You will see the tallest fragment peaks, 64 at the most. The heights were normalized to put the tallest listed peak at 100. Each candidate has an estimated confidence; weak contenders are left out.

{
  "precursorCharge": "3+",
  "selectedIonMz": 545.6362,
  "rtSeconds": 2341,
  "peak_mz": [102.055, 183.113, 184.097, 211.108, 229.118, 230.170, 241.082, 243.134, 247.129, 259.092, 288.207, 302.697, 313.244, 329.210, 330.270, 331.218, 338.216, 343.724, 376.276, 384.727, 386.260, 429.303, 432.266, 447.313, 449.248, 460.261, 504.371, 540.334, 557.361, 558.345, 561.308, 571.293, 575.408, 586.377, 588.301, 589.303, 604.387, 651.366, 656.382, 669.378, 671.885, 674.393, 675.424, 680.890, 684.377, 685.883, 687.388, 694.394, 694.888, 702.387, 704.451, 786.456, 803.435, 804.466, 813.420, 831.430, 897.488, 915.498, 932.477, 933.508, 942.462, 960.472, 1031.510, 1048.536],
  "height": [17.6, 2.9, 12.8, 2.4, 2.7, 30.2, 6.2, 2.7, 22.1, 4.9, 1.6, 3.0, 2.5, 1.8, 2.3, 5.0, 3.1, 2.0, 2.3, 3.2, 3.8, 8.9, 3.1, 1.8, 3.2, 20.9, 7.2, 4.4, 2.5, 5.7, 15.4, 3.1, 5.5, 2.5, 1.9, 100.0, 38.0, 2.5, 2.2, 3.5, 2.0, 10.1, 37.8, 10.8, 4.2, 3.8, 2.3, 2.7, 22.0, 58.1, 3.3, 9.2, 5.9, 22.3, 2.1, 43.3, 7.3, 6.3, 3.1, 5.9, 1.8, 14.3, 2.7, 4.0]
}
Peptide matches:
  (tmt)-TEELEEAK(succ)K(tmt) (prob. 0.90)
Modifications: a TMT 6/10/11-plex tag on the N-terminus, succinylation on K8 and a TMT 6/10/11-plex tag on K9
Calculated mass: 1633.8816 Da
Bond coverage: 8 of 8
Neutral mass: 1633.887 Da
Residues the ladder does not order: none
Assignments: 102.055 [imm E], 230.170 [tag ion], 241.082 [EE-H2O internal], 243.134 [EL internal], 259.092 [EE internal], 302.697 [y2^2], 331.218 [b1], 338.216 [y3^2], 376.276 [y1], 432.266 [a2], 460.261 [b2], 561.308 [a3], 571.293 [b3-H2O], 586.377 [y2-H2O], 589.303 [b3], 604.387 [y2], 674.393 [a4], 675.424 [y3], 684.377 [b4-H2O], 702.387 [b4], 786.456 [y4-H2O], 803.435 [a5], 804.466 [y4], 813.420 [b5-H2O], 831.430 [b5], 915.498 [y5-H2O], 932.477 [a6], 933.508 [y5], 942.462 [b6-H2O], 960.472 [b6], 1031.510 [b7]

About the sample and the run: Organism(s): Mus musculus. Protease used: trypsin. The measurements were made on Orbitrap Fusion Lumos.